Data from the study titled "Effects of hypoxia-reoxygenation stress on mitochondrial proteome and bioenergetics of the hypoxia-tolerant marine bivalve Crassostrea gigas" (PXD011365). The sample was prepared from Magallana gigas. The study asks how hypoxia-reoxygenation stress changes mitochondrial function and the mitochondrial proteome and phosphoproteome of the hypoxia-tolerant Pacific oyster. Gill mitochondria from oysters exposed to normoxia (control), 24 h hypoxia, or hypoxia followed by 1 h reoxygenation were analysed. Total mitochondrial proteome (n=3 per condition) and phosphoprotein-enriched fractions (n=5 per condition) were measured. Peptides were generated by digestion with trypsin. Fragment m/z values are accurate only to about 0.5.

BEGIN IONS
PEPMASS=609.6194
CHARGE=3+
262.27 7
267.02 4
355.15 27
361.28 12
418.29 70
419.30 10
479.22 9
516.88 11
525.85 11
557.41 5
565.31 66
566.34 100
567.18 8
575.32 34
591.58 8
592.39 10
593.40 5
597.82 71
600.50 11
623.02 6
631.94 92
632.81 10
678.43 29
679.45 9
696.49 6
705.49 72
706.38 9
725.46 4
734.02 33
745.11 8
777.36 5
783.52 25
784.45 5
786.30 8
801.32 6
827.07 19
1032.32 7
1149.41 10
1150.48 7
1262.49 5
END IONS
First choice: M(+15.99)TEMNYYTVLFGVSR [0.70] / MTEM(+15.99)NYYTVLFGVSR [0.25]
Too few site-determining ions to place the modification firmly.
Observed mass: 1825.836 Da
Explained peaks (best match): {"b9-H2O++": 566.34, "b10++": 631.94, "b11++": 705.49, "y4": 418.29, "y5": 565.31, "b9++": 575.32, "b12++": 734.02, "y6": 678.43, "b13++": 783.52, "b14++": 827.07, "y3": 361.28, "b8++": 525.85, "b8-H2O++": 516.88, "b9": 1149.41, "y4 iso1": 419.30, "y6 iso1": 679.45, "b6": 786.30, "b9 iso1": 1150.48, "b8-H2O": 1032.32, "y2": 262.27, "b11-H2O++": 696.49, "b10-H2O++": 623.02, "b10": 1262.49, "y7": 777.36}